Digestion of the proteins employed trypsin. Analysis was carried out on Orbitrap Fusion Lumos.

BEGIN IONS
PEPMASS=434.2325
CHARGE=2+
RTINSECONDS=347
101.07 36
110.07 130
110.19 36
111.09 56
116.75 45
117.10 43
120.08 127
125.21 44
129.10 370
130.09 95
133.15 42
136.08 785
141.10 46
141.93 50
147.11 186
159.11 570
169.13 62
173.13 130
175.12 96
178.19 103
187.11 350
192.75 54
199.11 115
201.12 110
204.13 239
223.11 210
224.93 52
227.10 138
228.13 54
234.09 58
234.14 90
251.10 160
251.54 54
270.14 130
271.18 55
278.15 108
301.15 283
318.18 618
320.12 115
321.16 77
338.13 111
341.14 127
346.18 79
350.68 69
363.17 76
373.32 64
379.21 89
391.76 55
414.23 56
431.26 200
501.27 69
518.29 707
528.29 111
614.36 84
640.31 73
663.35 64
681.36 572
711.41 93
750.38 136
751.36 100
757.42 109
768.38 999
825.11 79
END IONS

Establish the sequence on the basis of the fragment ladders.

Converting the precursor at m/z 434.2325 (2+) to neutral mass gives 866.450 Da.

Beginning at water plus a proton (19.018), read the y ions from the C-terminus:
y1 147.11: +128.09 = K
y2 204.13: +57.02 = G
y3 318.18: +114.05 = N
y4 431.26: +113.08 = L/I
y5 518.29: +87.03 = S
y6 681.36: +163.07 = Y
y7 768.38: +87.02 = S
The whole peptide (MH+) lies 99.08 above the last y ion, matching V

The peptide comes out as VSYSLNGK, calculated mass 866.450 Da. Note that the steps do not separate L from I.

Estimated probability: 0.99
Explained peaks: 129.10 = y1-18, 130.09 = y1-17, 136.08 = Imm-Y, 147.11 = y1, 159.11 = a2, 173.13 = SL-28 internal, 187.11 = b2, 201.12 = SL internal, 204.13 = y2, 223.11 = SY-28 internal, 228.13 = LN internal, 251.10 = SY internal, 301.15 = y3-17, 318.18 = y3, 320.12 = SYS-18 internal, 338.13 = SYS internal, 414.23 = y4-17, 431.26 = y4, 501.27 = y5-17, 518.29 = y5, 663.35 = y6-18, 681.36 = y6, 750.38 = y7-18, 751.36 = y7-17, 768.38 = y7